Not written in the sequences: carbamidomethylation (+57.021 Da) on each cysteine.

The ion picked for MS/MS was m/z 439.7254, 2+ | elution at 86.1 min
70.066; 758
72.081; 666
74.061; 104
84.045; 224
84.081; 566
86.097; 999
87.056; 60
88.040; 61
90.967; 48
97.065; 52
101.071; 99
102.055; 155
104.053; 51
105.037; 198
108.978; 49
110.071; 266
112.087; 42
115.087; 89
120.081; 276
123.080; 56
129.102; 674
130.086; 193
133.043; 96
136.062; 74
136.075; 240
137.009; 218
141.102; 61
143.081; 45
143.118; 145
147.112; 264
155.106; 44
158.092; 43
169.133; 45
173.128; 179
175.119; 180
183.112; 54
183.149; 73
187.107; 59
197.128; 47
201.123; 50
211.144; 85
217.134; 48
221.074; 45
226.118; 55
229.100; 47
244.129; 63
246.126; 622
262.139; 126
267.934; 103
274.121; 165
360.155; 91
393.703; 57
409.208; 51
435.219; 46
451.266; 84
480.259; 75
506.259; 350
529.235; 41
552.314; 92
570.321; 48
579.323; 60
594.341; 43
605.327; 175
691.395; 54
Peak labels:
86.097 → Imm-L/I
70.066 → Imm-P
129.102 → y1-18
72.081 → Imm-V
246.126 → a2
84.081 → Imm-K-17
506.259 → y4
120.081 → Imm-F
147.112 → y1
130.086 → y1-17
605.327 → y5
274.121 → b2
262.139 → y2
133.043 → a1
360.155 → internal-PFD
244.129 → y2-18
88.040 → Imm-D
409.208 → y3
197.128 → internal-VP
169.133 → internal-VP-28
Likeliest peptide: CIVPFDK, 99%
Molecular formula: C40H63N9O11S
Precursor error: -0.6 ppm
Neutral mass: 877.436 Da
Stretches of unproven order: C1-I2

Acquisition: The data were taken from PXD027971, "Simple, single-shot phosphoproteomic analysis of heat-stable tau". The study covers Macaca mulatta and Rattus norvegicus. Conditions of this sample: material: dorsolateral prefrontal cortex; time: 28.6 years of age; age group: aged; extract: heat-stable fraction, total lysate (unenriched). Proteins were cut into peptides with trypsin. The spectra were recorded on Q Exactive.